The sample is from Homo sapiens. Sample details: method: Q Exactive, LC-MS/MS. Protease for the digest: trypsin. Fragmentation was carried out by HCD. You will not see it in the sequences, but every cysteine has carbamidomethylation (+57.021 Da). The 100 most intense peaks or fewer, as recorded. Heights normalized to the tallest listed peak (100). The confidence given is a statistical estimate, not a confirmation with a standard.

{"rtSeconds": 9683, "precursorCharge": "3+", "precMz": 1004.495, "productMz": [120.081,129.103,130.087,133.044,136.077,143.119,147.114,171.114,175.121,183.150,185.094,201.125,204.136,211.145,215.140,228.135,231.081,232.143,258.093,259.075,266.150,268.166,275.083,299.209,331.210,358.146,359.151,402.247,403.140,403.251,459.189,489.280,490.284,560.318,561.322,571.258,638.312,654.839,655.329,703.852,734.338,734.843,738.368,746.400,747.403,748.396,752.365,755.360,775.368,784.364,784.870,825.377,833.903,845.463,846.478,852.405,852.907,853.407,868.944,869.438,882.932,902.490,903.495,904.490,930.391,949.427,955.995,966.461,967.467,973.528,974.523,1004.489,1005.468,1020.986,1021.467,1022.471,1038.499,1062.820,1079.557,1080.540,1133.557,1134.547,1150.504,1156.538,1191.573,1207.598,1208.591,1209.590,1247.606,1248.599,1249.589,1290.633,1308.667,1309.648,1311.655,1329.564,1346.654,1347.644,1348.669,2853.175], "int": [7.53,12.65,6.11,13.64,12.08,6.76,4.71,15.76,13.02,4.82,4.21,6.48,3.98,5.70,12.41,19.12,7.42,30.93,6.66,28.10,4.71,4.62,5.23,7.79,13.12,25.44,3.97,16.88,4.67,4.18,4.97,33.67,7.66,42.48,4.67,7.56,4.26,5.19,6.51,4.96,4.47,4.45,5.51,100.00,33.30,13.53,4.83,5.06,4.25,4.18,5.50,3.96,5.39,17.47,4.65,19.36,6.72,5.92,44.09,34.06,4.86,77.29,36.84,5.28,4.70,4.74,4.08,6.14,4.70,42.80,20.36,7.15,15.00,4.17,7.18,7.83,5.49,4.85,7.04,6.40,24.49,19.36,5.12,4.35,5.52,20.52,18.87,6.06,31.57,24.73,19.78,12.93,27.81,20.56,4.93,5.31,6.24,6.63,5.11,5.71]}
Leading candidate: VAGVETQHGSIQ(deam)TPCVVNCAGVWASAVGR
Est. probability: 45%
Next best: VAGVETQ(deam)HGSIQTPCVVNCAGVWASAVGR, probability 45%; VAGVETQHGSIQTPCVVN(deam)CAGVWASAVGR, probability 10%
Too few site-determining ions to place the modification firmly.
Ion assignments, taking the likeliest candidate: 133.04 (immonium C(cam)), 143.12 (a2), 171.11 (b2), 175.12 (y1), 201.13 (internal SI), 228.14 (b3), 232.14 (y2), 258.09 (internal PC), 275.08 (internal NC), 331.21 (y3), 402.25 (y4), 403.14 (internal NCAG), 403.25 (y4 isotope), 489.28 (y5), 490.28 (y5 isotope), 560.32 (y6), 561.32 (y6 isotope), 655.33 (b13(2+)), 703.85 (b14(2+)), 746.40 (y7), 747.40 (y7 isotope), 775.37 (b15-17(2+)), 845.46 (y8), 882.93 (b17(2+)), 902.49 (y9), 903.50 (y9 isotope), 904.49 (y9 2nd isotope), 966.46 (b10), 967.47 (b10 isotope), 973.53 (y10), 974.52 (y10 isotope), 1004.49 (parent(3+)), 1079.56 (b11), 1133.56 (y11), 1191.57 (b12-17), 1247.61 (y12), 1248.60 (y12 isotope), 1309.65 (b13), 1346.65 (y13)